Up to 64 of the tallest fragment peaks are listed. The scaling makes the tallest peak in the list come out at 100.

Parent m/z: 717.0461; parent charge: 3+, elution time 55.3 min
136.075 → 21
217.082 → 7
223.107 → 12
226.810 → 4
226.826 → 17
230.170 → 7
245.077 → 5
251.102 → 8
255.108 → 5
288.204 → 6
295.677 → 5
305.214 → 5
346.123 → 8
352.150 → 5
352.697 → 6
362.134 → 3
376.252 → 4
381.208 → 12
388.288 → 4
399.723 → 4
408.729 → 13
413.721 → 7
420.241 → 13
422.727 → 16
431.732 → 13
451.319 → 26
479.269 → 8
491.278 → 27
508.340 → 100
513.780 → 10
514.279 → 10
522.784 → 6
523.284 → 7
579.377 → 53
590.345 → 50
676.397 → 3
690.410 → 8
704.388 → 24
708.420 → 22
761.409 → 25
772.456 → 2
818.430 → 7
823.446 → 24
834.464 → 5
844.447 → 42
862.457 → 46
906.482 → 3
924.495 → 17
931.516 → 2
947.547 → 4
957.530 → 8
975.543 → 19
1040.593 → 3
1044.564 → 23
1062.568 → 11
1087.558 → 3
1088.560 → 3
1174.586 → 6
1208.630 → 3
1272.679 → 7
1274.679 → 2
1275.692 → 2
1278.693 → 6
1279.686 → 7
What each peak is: 136.075 (immonium Y), 217.082 (int(TN(+0.98))), 223.107 (int(SY-CO)), 245.077 (int(N(+0.98)E)), 251.102 (int(SY)), 305.214 (intact tag), 346.123 (int(TN(+0.98)E)), 352.150 (int(SYT)), 420.241 (b1), 451.319 (y1), 491.278 (b2), 508.340 (y2), 579.377 (y3), 590.345 (b3), 676.397 (a4), 690.410 (y4-H2O), 704.388 (b4), 708.420 (y4), 761.409 (b5), 823.446 (y5), 834.464 (a6), 844.447 (b6-H2O), 862.457 (b6), 906.482 (y6-H2O), 924.495 (y6), 947.547 (a7), 957.530 (b7-H2O), 975.543 (b7), 1044.564 (b8-H2O), 1062.568 (b8), 1087.558 (y7), 1088.560 (y7 M+1), 1174.586 (y8)
Best hit: (+304.21)-DAVNGTISYTN(+0.98)EAGK(+304.21)
Confidence in the match: 99%
Modifications: a TMTpro tag on the N-terminus, deamidation on N11 and a TMTpro tag on K15
Explained intensity: 75%
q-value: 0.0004
Residues the ladder does not order: none

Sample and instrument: The digest was prepared with trypsin. Source instrument: Orbitrap Fusion Lumos.